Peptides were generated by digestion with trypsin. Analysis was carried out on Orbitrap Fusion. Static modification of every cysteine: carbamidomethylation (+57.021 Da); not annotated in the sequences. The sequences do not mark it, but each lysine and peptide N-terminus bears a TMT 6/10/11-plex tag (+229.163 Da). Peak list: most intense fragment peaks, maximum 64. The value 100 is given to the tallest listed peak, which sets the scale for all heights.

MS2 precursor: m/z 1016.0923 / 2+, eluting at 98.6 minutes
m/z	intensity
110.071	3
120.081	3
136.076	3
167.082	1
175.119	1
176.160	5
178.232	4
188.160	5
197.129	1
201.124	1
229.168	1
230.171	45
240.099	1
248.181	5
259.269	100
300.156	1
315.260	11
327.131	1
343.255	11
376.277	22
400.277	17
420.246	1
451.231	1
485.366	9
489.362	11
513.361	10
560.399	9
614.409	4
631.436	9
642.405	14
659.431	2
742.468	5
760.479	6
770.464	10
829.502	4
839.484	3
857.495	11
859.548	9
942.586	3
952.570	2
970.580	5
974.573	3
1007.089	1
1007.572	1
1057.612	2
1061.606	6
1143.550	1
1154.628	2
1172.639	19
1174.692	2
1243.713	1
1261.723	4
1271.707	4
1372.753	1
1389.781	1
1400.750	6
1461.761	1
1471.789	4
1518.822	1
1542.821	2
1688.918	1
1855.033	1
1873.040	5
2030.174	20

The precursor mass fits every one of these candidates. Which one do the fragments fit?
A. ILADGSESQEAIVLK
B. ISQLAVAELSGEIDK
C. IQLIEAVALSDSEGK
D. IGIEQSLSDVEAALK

Chosen: D (IGIEQSLSDVEAALK). In terms of matched b and y ions, the counts are 7 for A, 4 for B, 3 for C and 26 for D.

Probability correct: 0.99
Fragment annotation: 230.17 = cleaved tag; 376.28 = y(1); 1172.64 = b(9); 400.28 = b(2); 642.41 = b(4); 857.50 = b(6); 489.36 = y(2); 315.26 = a(1); 343.26 = b(1); 770.46 = b(5); 513.36 = b(3); 631.44 = y(4); 560.40 = y(3); 485.37 = a(3); 859.55 = y(6); 760.48 = y(5); 1400.75 = b(11); 1061.61 = y(8); 970.58 = b(7); 742.47 = y(5)-H2O; 614.41 = y(4)-NH3; 1471.79 = b(12); 1271.71 = b(10); 829.50 = a(6); 1261.72 = y(10); 974.57 = y(7); 839.48 = b(6)-H2O; 942.59 = a(7); 1057.61 = b(8); 1174.69 = y(9); 952.57 = b(7)-H2O; 1154.63 = b(9)-H2O; 1542.82 = b(13); 201.12 = int. SL; 1372.75 = y(11)-NH3; 1007.57 = prec-NH3++; 300.16 = int. GIE; 1518.82 = y(12); 1243.71 = y(10)-H2O; 1007.09 = prec-H2O++; 1688.92 = y(14); 1389.78 = y(11)